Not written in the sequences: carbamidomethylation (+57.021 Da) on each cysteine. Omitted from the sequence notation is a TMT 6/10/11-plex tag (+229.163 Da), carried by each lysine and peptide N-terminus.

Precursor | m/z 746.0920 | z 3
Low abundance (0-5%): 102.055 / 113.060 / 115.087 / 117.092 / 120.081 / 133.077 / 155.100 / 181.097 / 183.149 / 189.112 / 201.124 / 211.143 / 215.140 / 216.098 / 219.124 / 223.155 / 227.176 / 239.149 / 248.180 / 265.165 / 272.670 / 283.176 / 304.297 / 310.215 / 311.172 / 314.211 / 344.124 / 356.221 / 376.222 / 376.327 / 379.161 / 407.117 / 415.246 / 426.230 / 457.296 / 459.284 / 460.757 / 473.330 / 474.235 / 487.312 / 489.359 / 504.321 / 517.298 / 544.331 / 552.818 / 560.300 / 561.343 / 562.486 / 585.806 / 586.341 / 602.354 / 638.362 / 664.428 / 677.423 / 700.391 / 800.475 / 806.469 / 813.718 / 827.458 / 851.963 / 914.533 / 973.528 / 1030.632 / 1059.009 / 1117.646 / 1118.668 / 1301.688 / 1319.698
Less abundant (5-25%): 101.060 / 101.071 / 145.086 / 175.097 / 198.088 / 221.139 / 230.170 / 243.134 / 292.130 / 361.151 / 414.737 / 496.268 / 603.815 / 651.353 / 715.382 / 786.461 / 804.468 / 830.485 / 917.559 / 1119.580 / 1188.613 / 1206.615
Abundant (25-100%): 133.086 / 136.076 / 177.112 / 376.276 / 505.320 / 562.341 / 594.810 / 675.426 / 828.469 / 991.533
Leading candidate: QVEELYQSLLELGEK
Chance of being right: 99%
PTMs: only the fixed ones | Calculated mass: 2235.2404 Da | Share of listed intensity explained: 58% | Precursor neutral mass: 2235.254 Da | Residues the ladder does not order: Q1-V2
Assignments:
- 101.071: imm. Q
- 102.055: imm. E
- 136.076: imm. Y
- 198.088: int. QS-H2O
- 201.124: int. SL
- 215.140: int. EL-CO
- 216.098: int. QS
- 227.176: int. LL
- 230.170: whole tag
- 243.134: int. EL
- 272.670: y3-H2O++
- 292.130: int. YQ
- 314.211: int. SLL
- 356.221: int. LLE
- 361.151: int. YQS-H2O
- 376.276: y1+
- 379.161: int. YQS
- 457.296: b2+
- 459.284: y6++
- 487.312: y2-H2O+
- 505.320: y2+
- 544.331: y3-H2O+
- 562.341: y3+
- 586.341: b3+
- 675.426: y4+
- 715.382: b4+
- 786.461: y5-H2O+
- 800.475: a5+
- 804.468: y5+
- 828.469: b5+
- 917.559: y6+
- 973.528: b6-H2O+
- 991.533: b6+
- 1030.632: y7+
- 1119.580: b7+
- 1188.613: b8-H2O+
- 1206.615: b8+
- 1301.688: b9-H2O+
- 1319.698: b9+

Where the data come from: The sample material stems from Rattus norvegicus. Recorded for this sample: material: adenohypophysis; multiplexed conditions: negative control and GnRH (gonadorelin) treated. The enzyme used for digestion was trypsin. The peptide ions were fragmented by HCD; the mass spectrometer was Q Exactive HF.